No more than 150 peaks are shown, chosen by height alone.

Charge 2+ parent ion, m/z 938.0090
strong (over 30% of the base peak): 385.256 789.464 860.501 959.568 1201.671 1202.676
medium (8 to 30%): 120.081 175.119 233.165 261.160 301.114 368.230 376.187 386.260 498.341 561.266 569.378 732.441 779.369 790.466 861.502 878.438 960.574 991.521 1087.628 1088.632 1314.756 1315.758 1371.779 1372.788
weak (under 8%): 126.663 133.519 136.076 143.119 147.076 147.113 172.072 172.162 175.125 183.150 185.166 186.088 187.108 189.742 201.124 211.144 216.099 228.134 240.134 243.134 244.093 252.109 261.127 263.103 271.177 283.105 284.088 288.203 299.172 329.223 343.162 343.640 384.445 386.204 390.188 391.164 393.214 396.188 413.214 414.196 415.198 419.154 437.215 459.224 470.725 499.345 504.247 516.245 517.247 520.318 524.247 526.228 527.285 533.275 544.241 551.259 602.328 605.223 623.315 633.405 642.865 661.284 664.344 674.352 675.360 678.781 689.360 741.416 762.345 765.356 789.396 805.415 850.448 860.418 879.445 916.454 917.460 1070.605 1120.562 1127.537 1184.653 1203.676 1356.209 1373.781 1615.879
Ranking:
1. LFDQGLNQVAGYALPLR | 99%
Monoisotopic mass: 1874.0050 Da
Matched intensity: 81%
Bond coverage: 15 of 16
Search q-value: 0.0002
Protein's organism: Candidatus Thiodictyon
Neutral mass: 1874.003 Da
What each peak is:
Imm-F: 120.08
Imm-Y: 136.08
y1: 175.12
int. LP-CO: 183.15
int. QG: 186.09
int. LP: 211.14
int. DQ-CO: 216.10
int. LN: 228.13
a2: 233.17
int. DQ: 244.09
b2: 261.16
int. FD: 263.10
y2-NH3: 271.18
y2: 288.20
int. QGL: 299.17
int. DQG: 301.11
y3-NH3: 368.23
b3: 376.19
y3: 385.26
y3 M+1: 386.26
int. FDQ: 391.16
int. QGLN: 413.21
int. DQGL: 414.20
y4: 498.34
y4 M+1: 499.35
b4: 504.25
a5: 533.28
b5-NH3: 544.24
b5: 561.27
y5: 569.38
b6: 674.35
b6 M+1: 675.36
y6: 732.44
y7: 789.46
y7 M+1: 790.47
y8: 860.50
y8 M+1: 861.50
b8: 916.45
b8 M+1: 917.46
y9: 959.57
y9 M+1: 960.57
y10-NH3: 1070.61
y10: 1087.63
y10 M+1: 1088.63
y11-NH3: 1184.65
y11: 1201.67
y11 M+1: 1202.68
y11 M+2: 1203.68
y12: 1314.76
y12 M+1: 1315.76
y13: 1371.78
y13 M+1: 1372.79
y13 M+2: 1373.78

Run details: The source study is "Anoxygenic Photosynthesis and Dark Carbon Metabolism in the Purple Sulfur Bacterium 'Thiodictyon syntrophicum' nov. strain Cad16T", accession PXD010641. Sample: Candidatus Thiodictyon syntrophicum str. Cad16. Enzyme used for proteolysis: trypsin. Fragmentation was carried out by HCD, with Q Exactive as the instrument.